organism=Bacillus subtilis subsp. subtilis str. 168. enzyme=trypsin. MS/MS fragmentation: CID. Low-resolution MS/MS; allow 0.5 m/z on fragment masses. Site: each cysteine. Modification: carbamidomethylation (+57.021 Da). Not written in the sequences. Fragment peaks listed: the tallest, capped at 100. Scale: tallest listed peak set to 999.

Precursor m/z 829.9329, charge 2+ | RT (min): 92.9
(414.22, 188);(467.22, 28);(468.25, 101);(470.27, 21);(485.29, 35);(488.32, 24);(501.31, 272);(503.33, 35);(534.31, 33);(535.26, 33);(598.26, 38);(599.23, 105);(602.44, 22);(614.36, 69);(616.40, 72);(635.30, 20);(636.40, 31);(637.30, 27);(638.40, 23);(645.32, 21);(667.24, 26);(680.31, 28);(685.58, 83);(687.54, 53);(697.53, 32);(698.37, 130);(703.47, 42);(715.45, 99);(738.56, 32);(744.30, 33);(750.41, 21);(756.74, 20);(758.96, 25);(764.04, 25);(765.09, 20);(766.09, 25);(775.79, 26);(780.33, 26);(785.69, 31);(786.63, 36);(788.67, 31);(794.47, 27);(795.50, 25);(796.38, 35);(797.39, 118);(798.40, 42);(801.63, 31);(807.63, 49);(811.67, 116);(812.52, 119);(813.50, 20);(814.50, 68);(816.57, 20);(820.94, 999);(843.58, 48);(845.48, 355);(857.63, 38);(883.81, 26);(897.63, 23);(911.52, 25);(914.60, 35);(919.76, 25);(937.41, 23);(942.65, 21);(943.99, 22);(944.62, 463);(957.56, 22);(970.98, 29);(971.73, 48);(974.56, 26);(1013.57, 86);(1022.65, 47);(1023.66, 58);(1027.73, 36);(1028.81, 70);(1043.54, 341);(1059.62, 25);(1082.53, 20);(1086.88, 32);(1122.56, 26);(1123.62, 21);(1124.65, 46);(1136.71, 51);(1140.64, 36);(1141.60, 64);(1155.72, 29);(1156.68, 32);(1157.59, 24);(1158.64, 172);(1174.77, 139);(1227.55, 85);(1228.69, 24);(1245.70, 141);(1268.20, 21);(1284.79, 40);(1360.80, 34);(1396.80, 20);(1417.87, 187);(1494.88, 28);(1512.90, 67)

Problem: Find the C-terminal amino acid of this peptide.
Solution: Lysine, written K.

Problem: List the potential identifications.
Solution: QIGGEMVVCAISPAVK
Chance of being right: 0.99

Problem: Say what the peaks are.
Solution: {"parent-H2O++": 820.94, "y9": 944.62, "y8": 845.48, "y10": 1043.54, "y5": 501.31, "y4": 414.22, "y14": 1417.87, "b11": 1158.64, "b12": 1245.70, "y11": 1174.77, "b7-NH3": 698.37, "b8-NH3": 797.39, "b6-NH3": 599.23, "b5-NH3": 468.25, "b7": 715.45, "b12-H2O": 1227.55, "y7": 685.58, "b6": 616.40, "y6": 614.36, "b8": 814.50, "b11-NH3": 1141.60, "b8-NH3 isotope": 798.40, "b11-H2O": 1140.64, "b5": 485.29, "y13": 1360.80, "y11-H2O": 1156.68, "b7-H2O": 697.53, "b5-H2O": 467.22, "b15-H2O": 1494.88, "b9": 974.56, "y11-H2O isotope": 1157.59, "b9-NH3": 957.56, "b14-NH3": 1396.80}

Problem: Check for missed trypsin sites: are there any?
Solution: None present.

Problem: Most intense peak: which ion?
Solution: The identity of the m/z 820.94 peak is parent-H2O++: the whole peptide after loss of water.

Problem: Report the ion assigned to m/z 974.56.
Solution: m/z 974.56 corresponds to b9, i.e. the first 9 residues (QIGGEMVVC), charge 1+.

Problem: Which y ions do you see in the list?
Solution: y4, y5, y6, y7, y8, y9, y10, y11, y13 and y14.